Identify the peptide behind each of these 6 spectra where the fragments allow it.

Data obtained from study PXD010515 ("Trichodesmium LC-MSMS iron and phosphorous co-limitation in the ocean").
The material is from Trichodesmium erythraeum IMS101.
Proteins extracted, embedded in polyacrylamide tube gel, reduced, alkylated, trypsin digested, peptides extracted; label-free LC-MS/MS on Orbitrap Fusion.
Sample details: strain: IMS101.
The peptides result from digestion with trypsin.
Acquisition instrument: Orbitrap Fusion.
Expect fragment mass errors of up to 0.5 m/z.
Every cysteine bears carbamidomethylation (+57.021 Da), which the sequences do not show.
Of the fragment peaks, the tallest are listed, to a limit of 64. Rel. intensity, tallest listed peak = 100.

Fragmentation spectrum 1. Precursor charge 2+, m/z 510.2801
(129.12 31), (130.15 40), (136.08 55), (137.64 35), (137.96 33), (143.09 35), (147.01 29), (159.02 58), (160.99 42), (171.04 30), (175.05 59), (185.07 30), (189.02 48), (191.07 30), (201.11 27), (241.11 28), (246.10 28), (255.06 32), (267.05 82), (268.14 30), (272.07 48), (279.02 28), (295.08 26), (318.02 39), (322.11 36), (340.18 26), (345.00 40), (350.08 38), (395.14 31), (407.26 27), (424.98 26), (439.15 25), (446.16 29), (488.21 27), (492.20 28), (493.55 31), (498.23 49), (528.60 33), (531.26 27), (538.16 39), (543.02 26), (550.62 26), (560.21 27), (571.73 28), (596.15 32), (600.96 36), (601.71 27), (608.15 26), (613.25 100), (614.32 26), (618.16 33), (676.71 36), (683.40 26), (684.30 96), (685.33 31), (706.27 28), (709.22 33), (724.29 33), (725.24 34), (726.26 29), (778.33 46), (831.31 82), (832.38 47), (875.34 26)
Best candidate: STFADLLPR (99%)
Mods: none; Formula: C46H74N12O14; Bonds covered: 6 of 8; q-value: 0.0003; Protein: ABC transporter related (Tery_3782, Q10Y45); Protein positions: 399-407
Peaks accounted for:
- 160.99: a2
- 171.04: b2-H2O
- 175.05: y1
- 189.02: b2
- 272.07: y2
- 318.02: b3-H2O
- 407.26: y7-H2O++ or b4
- 498.23: y4
- 613.25: y5
- 614.32: y5 13C
- 684.30: y6
- 685.33: y6 13C
- 831.31: y7
- 832.38: y7 13C

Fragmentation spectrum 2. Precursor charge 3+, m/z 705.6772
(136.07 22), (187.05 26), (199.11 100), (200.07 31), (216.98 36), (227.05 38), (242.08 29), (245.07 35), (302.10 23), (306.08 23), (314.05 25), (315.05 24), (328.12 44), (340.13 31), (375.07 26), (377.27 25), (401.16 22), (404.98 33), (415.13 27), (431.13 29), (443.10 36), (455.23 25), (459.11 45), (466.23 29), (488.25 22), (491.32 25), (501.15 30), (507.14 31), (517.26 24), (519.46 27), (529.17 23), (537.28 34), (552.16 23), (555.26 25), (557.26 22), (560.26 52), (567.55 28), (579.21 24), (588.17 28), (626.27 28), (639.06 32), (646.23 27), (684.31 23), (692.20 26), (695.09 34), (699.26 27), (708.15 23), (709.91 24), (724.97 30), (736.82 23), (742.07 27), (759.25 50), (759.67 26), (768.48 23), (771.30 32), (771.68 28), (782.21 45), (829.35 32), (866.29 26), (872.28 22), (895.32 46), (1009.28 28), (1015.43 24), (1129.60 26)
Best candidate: LILDPFTIENGMM(+15.99)TQTM(+15.99)K (50%) or LILDPFTIENGM(+15.99)M(+15.99)TQTMK (30%) or LILDPFTIENGM(+15.99)MTQTM(+15.99)K (5%)
Protein: AMP-dependent synthetase and ligase (Tery_1829, Q114I9); Protein positions: 621-638
Peaks accounted for for the leading candidate:
- 199.11: a2
- 227.05: b2
- 340.13: b3
- 455.23: b4
- 537.28: y9++
- 552.16: b5
- 579.21: b10++
- 699.26: b6
- 771.30: y6
- 782.21: y13++

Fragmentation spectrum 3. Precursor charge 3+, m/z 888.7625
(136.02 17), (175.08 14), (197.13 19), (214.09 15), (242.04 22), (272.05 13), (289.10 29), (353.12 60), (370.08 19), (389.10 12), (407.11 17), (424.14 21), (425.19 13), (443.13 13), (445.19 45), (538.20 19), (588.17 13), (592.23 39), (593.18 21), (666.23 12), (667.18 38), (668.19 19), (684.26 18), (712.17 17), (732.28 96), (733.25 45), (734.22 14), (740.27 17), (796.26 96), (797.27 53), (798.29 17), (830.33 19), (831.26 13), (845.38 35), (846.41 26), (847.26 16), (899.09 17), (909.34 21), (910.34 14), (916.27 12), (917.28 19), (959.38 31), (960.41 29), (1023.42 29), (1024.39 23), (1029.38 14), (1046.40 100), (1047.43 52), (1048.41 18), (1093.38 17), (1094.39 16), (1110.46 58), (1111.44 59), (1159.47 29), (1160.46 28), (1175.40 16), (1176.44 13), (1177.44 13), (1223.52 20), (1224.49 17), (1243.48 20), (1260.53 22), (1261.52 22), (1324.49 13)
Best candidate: QLQANEYSTGTFTISNLGM(+15.99)FGVNR (99%)
Mods: oxidation on M19; Formula: C115H178N32O39S; Bonds covered: 13 of 23; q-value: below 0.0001; Protein: Dihydrolipoamide acetyltransferase component of pyruvate dehydrogenase complex (Tery_1831, Q114I7); Protein positions: 336-359
Peaks accounted for:
- 136.02: Y immonium
- 175.08: y1
- 214.09: a2
- 242.04: b2
- 272.05: y2-NH3
- 289.10: y2
- 353.12: b3-NH3
- 370.08: b3
- 424.14: b4-NH3 or b7++
- 445.19: y4
- 538.20: b5-NH3
- 592.23: y5
- 666.23: b6-H2O
- 667.18: b6-NH3
- 668.19: b6-NH3 13C
- 684.26: b6
- 796.26: y7
- 797.27: y7 13C
- 830.33: b7-NH3
- 831.26: b7-NH3 13C
- 909.34: y8
- 910.34: y8 13C
- 916.27: b8-H2O
- 917.28: b8-NH3
- 1023.42: y9
- 1024.39: y9 13C
- 1046.40: y19-H2O++
- 1110.46: y10
- 1175.40: b11-H2O
- 1223.52: y11
- 1224.49: y11 13C
- 1324.49: y12

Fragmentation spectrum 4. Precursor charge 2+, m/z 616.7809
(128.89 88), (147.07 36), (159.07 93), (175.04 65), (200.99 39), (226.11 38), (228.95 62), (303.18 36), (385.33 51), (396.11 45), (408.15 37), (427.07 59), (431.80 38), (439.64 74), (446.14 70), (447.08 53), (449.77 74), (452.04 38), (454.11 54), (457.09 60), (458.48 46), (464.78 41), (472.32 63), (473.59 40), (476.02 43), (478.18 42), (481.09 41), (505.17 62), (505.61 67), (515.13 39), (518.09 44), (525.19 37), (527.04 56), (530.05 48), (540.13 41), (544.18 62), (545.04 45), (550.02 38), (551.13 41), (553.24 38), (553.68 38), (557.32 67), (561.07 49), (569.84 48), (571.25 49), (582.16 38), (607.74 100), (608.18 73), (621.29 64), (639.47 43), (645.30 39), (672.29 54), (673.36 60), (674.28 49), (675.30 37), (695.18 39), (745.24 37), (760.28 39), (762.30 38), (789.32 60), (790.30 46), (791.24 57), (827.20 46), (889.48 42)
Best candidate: EQWDLNQDGK (99%)
Mods: none; Formula: C52H77N15O20; Bonds covered: 3 of 9; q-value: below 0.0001; Protein: D-galactose/methyl-galactoside binding periplasmic protein MglB (Tery_0801, Q117V6); Protein positions: 158-167
Peaks accounted for:
- 147.07: y1
- 159.07: W immonium
- 561.07: y5
- 607.74: parent-H2O++
- 672.29: b5
- 789.32: y7

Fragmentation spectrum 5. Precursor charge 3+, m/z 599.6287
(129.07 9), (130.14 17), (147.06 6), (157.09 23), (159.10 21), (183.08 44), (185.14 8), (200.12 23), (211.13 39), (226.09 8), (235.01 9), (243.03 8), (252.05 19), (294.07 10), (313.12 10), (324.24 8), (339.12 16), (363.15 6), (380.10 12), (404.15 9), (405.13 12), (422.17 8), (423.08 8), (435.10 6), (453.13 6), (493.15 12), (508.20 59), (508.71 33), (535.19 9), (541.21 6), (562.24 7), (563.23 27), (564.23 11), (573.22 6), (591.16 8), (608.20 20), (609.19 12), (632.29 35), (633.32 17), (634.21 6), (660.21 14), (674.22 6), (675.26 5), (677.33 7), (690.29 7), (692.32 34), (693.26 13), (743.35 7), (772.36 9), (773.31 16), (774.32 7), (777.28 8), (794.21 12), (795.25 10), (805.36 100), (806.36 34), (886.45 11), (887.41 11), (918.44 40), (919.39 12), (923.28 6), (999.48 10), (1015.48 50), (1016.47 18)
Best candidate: NHQLDWENQPIQFK (99%)
Mods: none; Formula: C81H117N23O24; Bonds covered: 11 of 13; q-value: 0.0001; Protein: Nitroreductase domain-containing protein (Tery_4337, Q10WP5); Protein positions: 45-58
Peaks accounted for:
- 129.07: y1-H2O
- 147.06: y1
- 159.10: W immonium
- 235.01: b2-NH3
- 252.05: b2
- 294.07: y2
- 363.15: b3-NH3
- 380.10: b3
- 404.15: y3-H2O
- 405.13: y3-NH3
- 422.17: y3
- 453.13: b7-H2O++
- 493.15: b4
- 535.19: y4
- 591.16: b5-NH3
- 608.20: b5
- 632.29: y5
- 633.32: y5 13C
- 773.31: y12++
- 777.28: b6-NH3
- 794.21: b6
- 923.28: b7

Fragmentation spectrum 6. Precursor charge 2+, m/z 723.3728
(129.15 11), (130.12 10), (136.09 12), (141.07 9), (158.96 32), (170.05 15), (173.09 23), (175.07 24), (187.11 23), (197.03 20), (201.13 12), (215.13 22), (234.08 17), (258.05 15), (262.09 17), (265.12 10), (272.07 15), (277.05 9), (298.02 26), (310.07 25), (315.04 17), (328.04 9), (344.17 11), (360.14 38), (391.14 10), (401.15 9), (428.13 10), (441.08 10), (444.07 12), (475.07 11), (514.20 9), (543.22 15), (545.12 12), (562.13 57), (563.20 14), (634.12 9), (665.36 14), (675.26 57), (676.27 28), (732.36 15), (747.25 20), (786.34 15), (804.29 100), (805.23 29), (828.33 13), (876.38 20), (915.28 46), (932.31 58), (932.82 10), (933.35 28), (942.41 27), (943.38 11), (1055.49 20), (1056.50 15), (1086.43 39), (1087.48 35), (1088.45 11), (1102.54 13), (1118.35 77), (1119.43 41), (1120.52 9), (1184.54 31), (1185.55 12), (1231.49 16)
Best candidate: LTIWQEISDNAR (99%)
Mods: none; Formula: C63H100N18O21; Bonds covered: 9 of 11; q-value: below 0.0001; Protein: Pyridoxamine 5'-phosphate oxidase-related, FMN-binding (Tery_3018, Q110A1); Protein positions: 118-129
Peaks accounted for:
- 158.96: W immonium
- 175.07: y1
- 187.11: a2
- 197.03: b2-H2O
- 215.13: b2
- 310.07: b3-H2O
- 328.04: b3
- 360.14: y3
- 475.07: y4
- 514.20: b4
- 545.12: y5-NH3
- 562.13: y5
- 563.20: y5 13C
- 675.26: y6
- 676.27: y6 13C
- 804.29: y7
- 805.23: y7 13C
- 932.31: y8
- 1086.43: b9
- 1118.35: y9
- 1119.43: y9 13C
- 1231.49: y10